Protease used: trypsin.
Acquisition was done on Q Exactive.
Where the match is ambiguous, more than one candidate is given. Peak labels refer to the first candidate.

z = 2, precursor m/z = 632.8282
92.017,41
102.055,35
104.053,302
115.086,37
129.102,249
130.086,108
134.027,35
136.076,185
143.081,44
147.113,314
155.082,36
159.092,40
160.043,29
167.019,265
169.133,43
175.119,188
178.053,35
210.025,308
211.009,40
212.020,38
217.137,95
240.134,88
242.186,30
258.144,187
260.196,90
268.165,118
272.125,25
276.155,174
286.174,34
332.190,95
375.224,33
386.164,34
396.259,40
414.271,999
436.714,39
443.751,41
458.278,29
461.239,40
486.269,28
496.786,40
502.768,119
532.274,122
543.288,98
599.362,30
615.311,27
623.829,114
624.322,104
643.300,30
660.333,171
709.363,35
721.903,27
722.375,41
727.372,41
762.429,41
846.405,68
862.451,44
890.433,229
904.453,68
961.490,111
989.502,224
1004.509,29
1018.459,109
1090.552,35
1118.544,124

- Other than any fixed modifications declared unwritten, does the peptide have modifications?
  No, nothing to report.

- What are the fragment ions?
  147.113 = y1 +K, 276.155 = y2 +E, 375.224 = y3 +V, 722.375 = y6 +PSY, 543.288 = b5, 727.372 = b7 +PS, 890.433 = b8 +Y, 989.502 = b9 +V, 1118.544 = b10 +E, 129.102 = y1-H2O, 130.086 = y1-NH3, 258.144 = y2-H2O, 709.363 = b7-H2O, 436.714 = b8-H2O++, 1090.552 = a10, 623.829 = prec-H2O++, 624.322 = prec-NH3++, 461.239 = int LPSY, 486.269 = int RSEL, 102.055 = imm(E), 136.076 = imm(Y)

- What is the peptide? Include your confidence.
  GRSELPSYVEK
Confidence: very high
Probably co-isolated: GGMGDWQAEGQK, 2+, precursor 632.27. Ions: 332.190 = y3, 532.274 = y5, 660.333 = y6, 846.405 = y7, 1018.459 = y9